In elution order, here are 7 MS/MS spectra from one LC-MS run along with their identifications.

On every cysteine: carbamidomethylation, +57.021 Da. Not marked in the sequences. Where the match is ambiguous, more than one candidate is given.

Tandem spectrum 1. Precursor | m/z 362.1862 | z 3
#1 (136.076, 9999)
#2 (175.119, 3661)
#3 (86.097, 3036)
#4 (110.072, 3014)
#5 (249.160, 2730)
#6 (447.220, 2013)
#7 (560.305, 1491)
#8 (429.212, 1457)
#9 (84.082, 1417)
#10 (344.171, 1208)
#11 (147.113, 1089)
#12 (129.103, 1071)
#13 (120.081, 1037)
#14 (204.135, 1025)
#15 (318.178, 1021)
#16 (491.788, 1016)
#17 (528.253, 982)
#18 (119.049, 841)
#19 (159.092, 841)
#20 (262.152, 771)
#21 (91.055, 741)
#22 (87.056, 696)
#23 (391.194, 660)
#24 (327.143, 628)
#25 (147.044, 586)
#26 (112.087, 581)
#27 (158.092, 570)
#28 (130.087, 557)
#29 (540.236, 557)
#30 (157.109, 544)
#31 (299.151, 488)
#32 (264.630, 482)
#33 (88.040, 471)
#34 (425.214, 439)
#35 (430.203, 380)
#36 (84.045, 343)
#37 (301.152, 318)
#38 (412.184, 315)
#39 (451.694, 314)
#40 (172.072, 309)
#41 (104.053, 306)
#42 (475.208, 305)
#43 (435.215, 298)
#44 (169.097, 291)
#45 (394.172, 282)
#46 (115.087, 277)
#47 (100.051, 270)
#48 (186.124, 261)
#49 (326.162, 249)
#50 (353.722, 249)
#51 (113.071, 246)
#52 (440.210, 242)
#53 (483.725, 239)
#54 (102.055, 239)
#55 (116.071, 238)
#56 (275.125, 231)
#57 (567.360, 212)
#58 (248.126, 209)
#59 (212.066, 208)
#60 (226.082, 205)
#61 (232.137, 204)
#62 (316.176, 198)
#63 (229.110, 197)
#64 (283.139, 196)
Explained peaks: 175.119 y1 +R, 262.152 y2 +S, 391.194 y3 +E, 528.253 y4 +H, 264.630 y4++, 435.215 y8++, 157.109 y1-H2O, 158.092 y1-NH3, 483.725 y9-NH3++, 186.124 a2, 84.045 imm. E-H2O, 86.097 imm. L/I, 87.056 imm. N, 102.055 imm. E, 110.072 imm. H, 112.087 imm. R-NH3
Ranking: {"VNGGNLHESR at M+2": "firm, 98%"}
Share of listed intensity explained: 29%

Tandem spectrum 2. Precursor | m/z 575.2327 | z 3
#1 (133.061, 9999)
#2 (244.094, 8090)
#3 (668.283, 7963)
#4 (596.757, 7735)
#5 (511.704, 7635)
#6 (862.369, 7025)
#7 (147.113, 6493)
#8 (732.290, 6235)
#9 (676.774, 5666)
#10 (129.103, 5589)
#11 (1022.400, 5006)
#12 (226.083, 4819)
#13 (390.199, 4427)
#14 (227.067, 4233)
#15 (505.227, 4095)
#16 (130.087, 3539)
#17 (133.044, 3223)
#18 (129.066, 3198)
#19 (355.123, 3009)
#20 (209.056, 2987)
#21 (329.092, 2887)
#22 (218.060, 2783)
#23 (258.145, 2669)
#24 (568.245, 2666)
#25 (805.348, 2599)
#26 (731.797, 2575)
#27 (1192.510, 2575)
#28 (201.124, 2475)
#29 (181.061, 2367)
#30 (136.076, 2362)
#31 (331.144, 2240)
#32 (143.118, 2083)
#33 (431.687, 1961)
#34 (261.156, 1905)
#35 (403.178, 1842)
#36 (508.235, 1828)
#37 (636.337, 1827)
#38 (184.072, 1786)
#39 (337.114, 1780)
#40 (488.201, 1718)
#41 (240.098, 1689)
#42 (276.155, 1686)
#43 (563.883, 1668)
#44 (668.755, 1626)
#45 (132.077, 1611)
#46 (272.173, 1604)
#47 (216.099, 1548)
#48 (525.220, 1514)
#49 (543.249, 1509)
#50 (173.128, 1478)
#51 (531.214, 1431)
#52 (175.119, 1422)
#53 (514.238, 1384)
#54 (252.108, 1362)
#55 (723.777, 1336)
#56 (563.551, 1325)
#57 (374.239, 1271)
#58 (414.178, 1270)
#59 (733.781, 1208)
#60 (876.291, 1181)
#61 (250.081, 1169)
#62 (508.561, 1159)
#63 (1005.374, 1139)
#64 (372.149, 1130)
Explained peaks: 147.113 y1 +K, 276.155 y2 +E, 390.199 y3 +N, 505.227 y4 +D, 668.283 y5 +Y, 805.348 y6 +H, 403.178 y6++, 862.369 y7 +G, 431.687 y7++, 1022.400 y8 +C, 511.704 y8++, 568.245 y9++ +L, 1192.510 y10 +G, 596.757 y10++, 676.774 y11++ +C, 244.094 b2 +N(+0.98)Q, 372.149 b3 +Q, 129.103 y1-H2O, 130.087 y1-NH3, 258.145 y2-H2O, 488.201 y4-NH3, 1005.374 y8-NH3, 731.797 y12-H2O++, 732.290 y12-NH3++, 226.083 b2-H2O, 227.067 b2-NH3, 355.123 b3-NH3, 216.099 a2, 218.060 CG internal, 331.144 CGL internal, 133.044 imm. C(cam), 136.076 imm. Y
Ranking: {"N(+0.98)QQCGLCGHYDNEK": "good, 90%", "NQ(+0.98)QCGLCGHYDNEK": "speculative, 10%"}
The doubt is over which residue is modified.
Share of listed intensity explained: 67%

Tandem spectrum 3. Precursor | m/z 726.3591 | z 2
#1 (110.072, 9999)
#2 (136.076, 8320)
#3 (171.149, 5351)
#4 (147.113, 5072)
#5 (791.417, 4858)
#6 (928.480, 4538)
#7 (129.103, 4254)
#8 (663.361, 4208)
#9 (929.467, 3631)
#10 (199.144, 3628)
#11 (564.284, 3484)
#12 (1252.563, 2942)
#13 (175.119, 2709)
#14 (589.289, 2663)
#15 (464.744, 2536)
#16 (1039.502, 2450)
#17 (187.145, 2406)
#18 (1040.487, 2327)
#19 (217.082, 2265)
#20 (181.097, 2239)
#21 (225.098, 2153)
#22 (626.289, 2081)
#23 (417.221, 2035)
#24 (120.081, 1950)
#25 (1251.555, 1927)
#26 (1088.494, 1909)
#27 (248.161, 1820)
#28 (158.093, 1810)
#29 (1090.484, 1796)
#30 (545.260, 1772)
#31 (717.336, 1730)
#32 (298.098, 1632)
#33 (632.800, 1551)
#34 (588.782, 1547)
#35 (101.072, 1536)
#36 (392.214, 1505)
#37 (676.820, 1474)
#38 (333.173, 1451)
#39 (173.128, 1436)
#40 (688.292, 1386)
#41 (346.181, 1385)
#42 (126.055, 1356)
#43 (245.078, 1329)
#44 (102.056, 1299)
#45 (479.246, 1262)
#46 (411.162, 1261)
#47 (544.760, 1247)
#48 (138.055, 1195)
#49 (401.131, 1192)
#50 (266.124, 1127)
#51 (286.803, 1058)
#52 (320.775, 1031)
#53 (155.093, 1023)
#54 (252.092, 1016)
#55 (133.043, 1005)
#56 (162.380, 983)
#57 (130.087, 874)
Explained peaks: 175.119 y1 +R, 346.181 y3 +NG, 417.221 y4 +A, 564.284 y5 +F, 663.361 y6 +V, 791.417 y7 +Q, 928.480 y8 +H, 464.744 y8++, 1088.494 y9 +C, 544.760 y9++, 1251.555 y10 +Y, 626.289 y10++, 199.144 b2 +VV, 158.093 y1-NH3, 171.149 a2, 266.124 HQ internal, 298.098 CH internal, 101.072 imm. Q, 110.072 imm. H, 120.081 imm. F, 133.043 imm. C(cam), 136.076 imm. Y, 545.260 y9++ isotope, 1252.563 y10 isotope
Ranking: {"VVYCHQVFANGR at M+2": "firm, 99%"}
Share of listed intensity explained: 55%

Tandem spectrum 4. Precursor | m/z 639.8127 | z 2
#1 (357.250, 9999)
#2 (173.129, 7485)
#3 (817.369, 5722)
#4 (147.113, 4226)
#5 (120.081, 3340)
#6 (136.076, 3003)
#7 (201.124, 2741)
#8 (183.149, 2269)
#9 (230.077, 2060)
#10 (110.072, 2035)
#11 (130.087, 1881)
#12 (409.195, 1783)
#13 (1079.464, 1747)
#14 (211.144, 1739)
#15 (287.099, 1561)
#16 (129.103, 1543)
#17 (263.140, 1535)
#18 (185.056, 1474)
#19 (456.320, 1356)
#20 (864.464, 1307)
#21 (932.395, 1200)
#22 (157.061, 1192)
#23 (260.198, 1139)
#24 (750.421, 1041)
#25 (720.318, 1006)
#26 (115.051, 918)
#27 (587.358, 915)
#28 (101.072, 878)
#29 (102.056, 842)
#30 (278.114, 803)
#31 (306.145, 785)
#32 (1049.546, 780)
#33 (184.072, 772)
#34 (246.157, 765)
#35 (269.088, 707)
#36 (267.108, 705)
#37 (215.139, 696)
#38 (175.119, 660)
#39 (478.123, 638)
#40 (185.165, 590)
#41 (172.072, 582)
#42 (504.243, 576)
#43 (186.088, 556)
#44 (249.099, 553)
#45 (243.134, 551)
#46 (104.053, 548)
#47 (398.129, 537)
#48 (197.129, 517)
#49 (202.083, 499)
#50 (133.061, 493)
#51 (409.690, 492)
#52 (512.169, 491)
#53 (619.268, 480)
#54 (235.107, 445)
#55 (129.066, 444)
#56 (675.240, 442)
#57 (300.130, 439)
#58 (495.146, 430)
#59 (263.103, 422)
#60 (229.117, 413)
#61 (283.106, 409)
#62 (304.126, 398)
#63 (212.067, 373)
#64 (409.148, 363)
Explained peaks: 147.113 y1 +K, 260.198 y2 +I, 357.250 y3 +P, 456.320 y4 +V, 587.358 y5 +M, 750.421 y6 +Y, 864.464 y7 +N, 1049.546 y9 +GQ, 230.077 b2 +NN(+0.98), 287.099 b3 +G, 129.103 y1-H2O, 130.087 y1-NH3, 212.067 b2-H2O, 269.088 b3-H2O, 398.129 b4-NH3, 512.169 b5-NH3, 675.240 b6-NH3, 202.083 a2, 300.130 GQN internal, 101.072 imm. Q, 104.053 imm. M, 136.076 imm. Y
Ranking: {"NN(+0.98)GQNYMVPIK": "good, 95%"}
Share of listed intensity explained: 41%

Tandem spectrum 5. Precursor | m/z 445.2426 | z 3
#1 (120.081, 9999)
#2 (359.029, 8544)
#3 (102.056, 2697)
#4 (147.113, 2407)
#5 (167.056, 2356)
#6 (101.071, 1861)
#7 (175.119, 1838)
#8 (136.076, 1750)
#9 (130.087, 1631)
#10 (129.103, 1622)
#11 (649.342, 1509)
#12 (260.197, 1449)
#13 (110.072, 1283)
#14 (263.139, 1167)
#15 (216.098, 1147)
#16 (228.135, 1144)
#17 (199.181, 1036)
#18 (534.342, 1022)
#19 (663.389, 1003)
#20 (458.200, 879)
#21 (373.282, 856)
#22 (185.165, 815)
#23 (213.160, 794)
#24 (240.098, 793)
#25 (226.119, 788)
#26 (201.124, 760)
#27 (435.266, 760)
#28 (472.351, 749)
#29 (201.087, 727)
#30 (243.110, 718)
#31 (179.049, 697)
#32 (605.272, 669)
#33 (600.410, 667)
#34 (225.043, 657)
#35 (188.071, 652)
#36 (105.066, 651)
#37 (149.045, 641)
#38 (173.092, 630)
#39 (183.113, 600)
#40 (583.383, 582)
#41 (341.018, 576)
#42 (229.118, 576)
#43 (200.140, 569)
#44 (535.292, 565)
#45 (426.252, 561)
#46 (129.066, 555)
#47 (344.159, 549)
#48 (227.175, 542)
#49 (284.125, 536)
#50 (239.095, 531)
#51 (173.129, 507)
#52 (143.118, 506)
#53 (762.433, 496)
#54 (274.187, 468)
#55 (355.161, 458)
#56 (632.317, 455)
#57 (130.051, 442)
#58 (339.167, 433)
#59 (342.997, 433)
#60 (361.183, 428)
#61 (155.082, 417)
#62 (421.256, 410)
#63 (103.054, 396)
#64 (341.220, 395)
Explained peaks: 147.113 y1 +K, 260.197 y2 +L, 373.282 y3 +I, 472.351 y4 +V, 600.410 y5 +Q, 216.098 b2 +SQ, 344.159 b3 +Q, 458.200 b4 +N, 605.272 b5 +F, 129.103 y1-H2O, 130.087 y1-NH3, 583.383 y5-NH3, 341.220 QVI internal, 101.071 imm. Q, 102.056 imm. E, 120.081 imm. F
Ranking: {"SQQNFEQVILK": "firm, 99%"}
Share of listed intensity explained: 39%; Termini: one end was not made by the enzyme

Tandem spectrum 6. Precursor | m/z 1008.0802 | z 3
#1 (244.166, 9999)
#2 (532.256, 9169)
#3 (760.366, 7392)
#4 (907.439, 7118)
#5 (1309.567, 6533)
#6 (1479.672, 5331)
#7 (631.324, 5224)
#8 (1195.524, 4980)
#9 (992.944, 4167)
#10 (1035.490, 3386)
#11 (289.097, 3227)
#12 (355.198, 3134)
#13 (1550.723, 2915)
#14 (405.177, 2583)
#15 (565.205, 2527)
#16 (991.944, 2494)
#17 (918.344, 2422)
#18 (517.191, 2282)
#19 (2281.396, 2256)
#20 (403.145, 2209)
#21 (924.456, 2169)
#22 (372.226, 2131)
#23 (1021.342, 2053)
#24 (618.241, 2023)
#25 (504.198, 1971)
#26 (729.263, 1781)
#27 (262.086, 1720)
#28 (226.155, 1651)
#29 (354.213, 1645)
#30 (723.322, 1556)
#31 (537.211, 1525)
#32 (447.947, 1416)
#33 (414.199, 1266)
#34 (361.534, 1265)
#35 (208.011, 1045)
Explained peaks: 244.166 y2 +PK, 372.226 y3 +Q, 532.256 y4 +C, 631.324 y5 +V, 760.366 y6 +E, 907.439 y7 +F, 1035.490 y8 +Q, 1195.524 y9 +C, 1309.567 y10 +N, 1479.672 y12 +GL, 1550.723 y13 +A, 991.944 y17++, 517.191 b5, 618.241 b6 +T, 226.155 y2-H2O, 354.213 y3-H2O, 355.198 y3-NH3, 1021.342 b9-H2O, 262.086 TC internal, 289.097 CQ internal, 403.145 SDEA internal, 405.177 QFE internal, 565.205 CQFE internal
Ranking: {"NSDEATCTCPDGYAGLNCQFEVCQPK at M+1": "firm, 99%"}
Share of listed intensity explained: 80%

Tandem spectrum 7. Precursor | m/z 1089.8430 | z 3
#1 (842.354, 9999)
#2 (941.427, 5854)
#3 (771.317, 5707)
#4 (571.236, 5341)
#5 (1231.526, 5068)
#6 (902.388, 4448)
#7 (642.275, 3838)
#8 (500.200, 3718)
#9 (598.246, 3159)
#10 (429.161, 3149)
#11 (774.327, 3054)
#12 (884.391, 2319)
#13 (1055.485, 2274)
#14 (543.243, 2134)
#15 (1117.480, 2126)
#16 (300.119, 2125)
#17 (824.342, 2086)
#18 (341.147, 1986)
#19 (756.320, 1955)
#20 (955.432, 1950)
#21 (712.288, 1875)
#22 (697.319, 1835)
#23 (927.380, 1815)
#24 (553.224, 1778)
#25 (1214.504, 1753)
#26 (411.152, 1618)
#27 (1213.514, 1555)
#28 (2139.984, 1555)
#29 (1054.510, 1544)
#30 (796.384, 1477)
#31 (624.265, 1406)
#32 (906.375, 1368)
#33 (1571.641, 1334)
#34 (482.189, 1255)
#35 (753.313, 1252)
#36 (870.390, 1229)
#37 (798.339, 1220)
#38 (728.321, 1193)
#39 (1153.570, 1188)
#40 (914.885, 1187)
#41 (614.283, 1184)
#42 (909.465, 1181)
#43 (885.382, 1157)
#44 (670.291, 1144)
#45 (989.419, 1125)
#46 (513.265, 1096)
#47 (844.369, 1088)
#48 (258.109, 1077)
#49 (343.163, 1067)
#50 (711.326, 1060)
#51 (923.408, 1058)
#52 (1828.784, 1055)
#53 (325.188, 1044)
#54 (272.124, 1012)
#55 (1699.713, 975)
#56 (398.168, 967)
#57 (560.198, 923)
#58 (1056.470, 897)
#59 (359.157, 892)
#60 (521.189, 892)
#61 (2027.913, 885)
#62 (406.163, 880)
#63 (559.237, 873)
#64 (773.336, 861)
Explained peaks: 406.163 b3 +EFE, 521.189 b4 +D, 774.327 b7 +GPV, 902.388 b8 +Q, 989.419 b9 +S, 1117.480 b10 +Q, 1231.526 b11 +N, 1571.641 b14 +PNE, 1699.713 b16 +GA, 1828.784 b17 +E, 2139.984 b20 +VVI, 560.198 b5-H2O, 756.320 b7-H2O, 884.391 b8-H2O, 1213.514 b11-H2O, 1214.504 b11-NH3, 258.109 EGA internal, 272.124 EAA internal, 300.119 PDS internal, 325.188 PVQ internal, 341.147 PNE internal, 343.163 EAAA internal, 359.157 SEAA internal, 398.168 PNEG internal, 429.161 PDSE internal, 500.200 PDSEA internal, 571.236 PDSEAA internal, 598.246 PNEGAE internal
Ranking: {"EFEDGPVQSQNPNEGAEVVIPDSEAAAEAVPA at M+1": "good, 90%"}
Share of listed intensity explained: 45%

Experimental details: Apparently 1 µg total protein injected on a Q Exactive with a 12 cm column at room temperature; acetic acid may have been used in extraction. Protease for the digest: trypsin. Which fragmentation method? HCD.